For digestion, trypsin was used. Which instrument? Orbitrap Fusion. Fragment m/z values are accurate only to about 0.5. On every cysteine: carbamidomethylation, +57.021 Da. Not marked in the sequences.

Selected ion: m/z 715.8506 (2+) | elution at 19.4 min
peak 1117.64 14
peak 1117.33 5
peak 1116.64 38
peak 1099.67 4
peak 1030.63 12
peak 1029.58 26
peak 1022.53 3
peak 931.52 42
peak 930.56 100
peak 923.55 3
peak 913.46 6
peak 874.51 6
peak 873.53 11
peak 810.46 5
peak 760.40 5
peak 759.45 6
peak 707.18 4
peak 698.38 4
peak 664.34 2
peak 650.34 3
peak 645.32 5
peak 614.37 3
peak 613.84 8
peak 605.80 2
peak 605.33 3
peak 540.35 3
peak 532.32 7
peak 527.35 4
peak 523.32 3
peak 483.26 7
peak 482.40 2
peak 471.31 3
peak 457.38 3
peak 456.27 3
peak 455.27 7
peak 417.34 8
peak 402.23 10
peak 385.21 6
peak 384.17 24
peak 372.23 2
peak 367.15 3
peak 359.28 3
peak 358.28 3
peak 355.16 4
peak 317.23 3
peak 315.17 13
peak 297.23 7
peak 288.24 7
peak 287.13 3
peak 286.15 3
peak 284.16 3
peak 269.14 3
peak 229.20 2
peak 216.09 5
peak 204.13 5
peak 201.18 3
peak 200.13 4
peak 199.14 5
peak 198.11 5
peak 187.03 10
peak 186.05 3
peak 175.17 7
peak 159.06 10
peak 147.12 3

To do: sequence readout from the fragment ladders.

A precursor at m/z 715.8506 with charge 2+ means a neutral mass of 1429.687 Da.

The y series is read from the C-terminus and starts from water plus a proton (19.018):
y1 175.17: +156.15 = R
y2 288.24: +113.07 = L/I
y3 417.34: +129.10 = E
y4 532.32: +114.98 = D
y5 645.32: +113.00 = L/I
y6 759.45: +114.13 = N
y7 873.53: +114.08 = N
y8 930.56: +57.03 = G
y9 1029.58: +99.02 = V
y10 1116.64: +87.06 = S
How far from the last y ion to MH+? 314.05 = a gap consistent with K/Q + W

b ladder, starting at 1.007 for a proton, read from the N-terminus:
b(n) 187.03: +186.02 = a gap consistent with W, or A + D, or E + G, or S + V
b(n) 315.17: +128.14 = K/Q
b(n) 402.23: +87.06 = S

From these steps alone: [186.02](K/Q)SVGNNLDELR. I and L are not distinguished.

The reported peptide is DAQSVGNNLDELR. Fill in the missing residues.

DA accounts for the 186.02 gap (calc. 186.064).
Peptide mass: 1429.680 Da (calculated).

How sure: 0.99
Fragment matches: a2 (159.06); y1 (175.17); b2 (187.03); y2 (288.24); b3-H2O (297.23); b3 (315.17); b4-H2O (384.17); b4 (402.23); y3 (417.34); b5-H2O (483.26); y4 (532.32); b6-H2O (540.35); y5 (645.32); y6 (759.45); y7 (873.53); y7 iso1 (874.51); y8-NH3 (913.46); y8 (930.56); y8 iso1 (931.52); y9 (1029.58); y9 iso1 (1030.63); y10-NH3 (1099.67); y10 (1116.64)